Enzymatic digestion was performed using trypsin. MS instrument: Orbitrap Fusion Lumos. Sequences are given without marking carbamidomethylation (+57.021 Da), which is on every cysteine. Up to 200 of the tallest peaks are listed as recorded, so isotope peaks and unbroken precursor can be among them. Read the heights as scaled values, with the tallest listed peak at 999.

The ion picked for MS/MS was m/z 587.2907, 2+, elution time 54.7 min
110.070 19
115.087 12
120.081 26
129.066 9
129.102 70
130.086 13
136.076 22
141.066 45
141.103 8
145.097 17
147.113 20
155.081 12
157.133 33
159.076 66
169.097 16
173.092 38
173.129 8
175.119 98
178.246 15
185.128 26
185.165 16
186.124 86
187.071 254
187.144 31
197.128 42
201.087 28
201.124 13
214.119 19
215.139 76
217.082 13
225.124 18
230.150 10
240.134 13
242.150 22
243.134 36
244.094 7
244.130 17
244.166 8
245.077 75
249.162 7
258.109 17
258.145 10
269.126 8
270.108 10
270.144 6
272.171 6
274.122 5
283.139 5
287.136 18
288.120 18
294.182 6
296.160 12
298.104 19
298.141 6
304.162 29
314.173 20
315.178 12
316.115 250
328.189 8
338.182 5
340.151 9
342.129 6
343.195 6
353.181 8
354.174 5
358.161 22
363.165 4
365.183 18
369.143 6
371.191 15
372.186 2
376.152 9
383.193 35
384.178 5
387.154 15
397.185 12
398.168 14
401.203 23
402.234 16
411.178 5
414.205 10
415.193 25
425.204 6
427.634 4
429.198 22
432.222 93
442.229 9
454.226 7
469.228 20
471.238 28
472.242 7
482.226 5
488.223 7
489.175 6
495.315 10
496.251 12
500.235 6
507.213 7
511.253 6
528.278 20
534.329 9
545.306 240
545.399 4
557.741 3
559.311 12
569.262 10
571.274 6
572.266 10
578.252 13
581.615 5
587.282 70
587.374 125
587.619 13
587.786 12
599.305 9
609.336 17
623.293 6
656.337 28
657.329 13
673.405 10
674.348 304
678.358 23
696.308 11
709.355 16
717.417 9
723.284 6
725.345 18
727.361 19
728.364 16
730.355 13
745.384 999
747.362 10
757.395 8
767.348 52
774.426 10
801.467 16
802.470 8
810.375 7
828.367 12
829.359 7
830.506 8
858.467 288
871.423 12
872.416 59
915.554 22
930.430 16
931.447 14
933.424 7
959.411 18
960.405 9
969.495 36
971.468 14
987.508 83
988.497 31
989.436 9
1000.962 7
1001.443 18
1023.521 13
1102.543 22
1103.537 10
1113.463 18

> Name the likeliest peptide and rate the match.
1. ADEIAELQER (0.99)

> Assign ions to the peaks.
y1 at 175.12 | y2 at 304.16 | y3 at 432.22 | y4 at 545.31 | y5 at 674.35 | y6 at 745.38 | y7 at 858.47 | y8 at 987.51 | y9 at 1102.54 | b2 at 187.07 | b3 at 316.12 | b4 at 429.20 | b5 at 500.24 | y2-NH3 at 287.14 | y3-H2O at 414.21 | y3-NH3 at 415.19 | y4-NH3 at 528.28 | y5-H2O at 656.34 | y5-NH3 at 657.33 | y8-H2O at 969.50 | b3-H2O at 298.10 | b5-H2O at 482.23 | a2 at 159.08 | a3 at 288.12 | a4 at 401.20 | a5 at 472.24 | int. IA-CO at 157.13 | int. AE-CO at 173.09 | int. IA at 185.13 | int. AE at 201.09 | int. EI-CO at 215.14 | int. DE-CO at 217.08 | int. EI-H2O at 225.12 | int. LQ at 242.15 | int. EI at 243.13 | int. DE at 245.08 | int. QE at 258.11 | int. EIA-H2O at 296.16 | int. EIA at 314.17 | int. DEI-H2O at 340.15 | int. ELQ-H2O at 353.18 | int. DEI at 358.16 | int. ELQ at 371.19 | int. AELQ at 442.23 | y9 13C at 1103.54

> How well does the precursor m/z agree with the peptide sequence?
From the calculated m/z, 587.2909, an error of -0.4 ppm follows.

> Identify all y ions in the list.
y1, y2, y3, y4, y5, y6, y7, y8 and y9.

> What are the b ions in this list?
b2, b3, b4 and b5.

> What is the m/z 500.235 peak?
The peak at m/z 500.235 comes from b5, that is, the first 5 residues (ADEIA), charge 1+.